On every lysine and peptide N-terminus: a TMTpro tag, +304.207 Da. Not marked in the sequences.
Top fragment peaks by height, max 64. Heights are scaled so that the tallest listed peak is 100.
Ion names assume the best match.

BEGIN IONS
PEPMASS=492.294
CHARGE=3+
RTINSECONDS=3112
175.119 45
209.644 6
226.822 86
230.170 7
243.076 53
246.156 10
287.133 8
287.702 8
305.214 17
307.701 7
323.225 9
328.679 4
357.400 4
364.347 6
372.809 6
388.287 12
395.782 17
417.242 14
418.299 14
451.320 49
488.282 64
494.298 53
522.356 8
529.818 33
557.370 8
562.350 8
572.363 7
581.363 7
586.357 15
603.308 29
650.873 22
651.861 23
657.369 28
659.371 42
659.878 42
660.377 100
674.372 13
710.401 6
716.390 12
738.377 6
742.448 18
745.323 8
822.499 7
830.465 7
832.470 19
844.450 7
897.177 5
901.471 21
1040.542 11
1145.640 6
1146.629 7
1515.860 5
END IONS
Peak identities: y1 at 175.119 | y3 at 417.242 | y4 at 488.282 | y5 at 603.308 | y6 at 716.390 | y7 at 844.450 | y8 at 901.471 | b1 at 418.299 | b2 2+ at 287.702 | b6 2+ at 494.298 | b7 2+ at 529.818 | b8 2+ at 586.357 | b9 2+ at 650.873 | y2-NH3 at 287.133 | y9-NH3 at 1040.542 | b2-NH3 at 557.370 | b3-NH3 2+ at 307.701 | b4-NH3 at 742.448 | tag ion at 305.214
Best candidate: IRGQIDALER
P(correct): 0.99
Not ruled out: -
Modified residues: only the fixed ones
Molecular formula: C57[13C]7H112N18[15N]2O19
Backbone bonds with an ion: 9 of 9
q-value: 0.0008

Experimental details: Digestion: trypsin. Instrument: Orbitrap Fusion Lumos.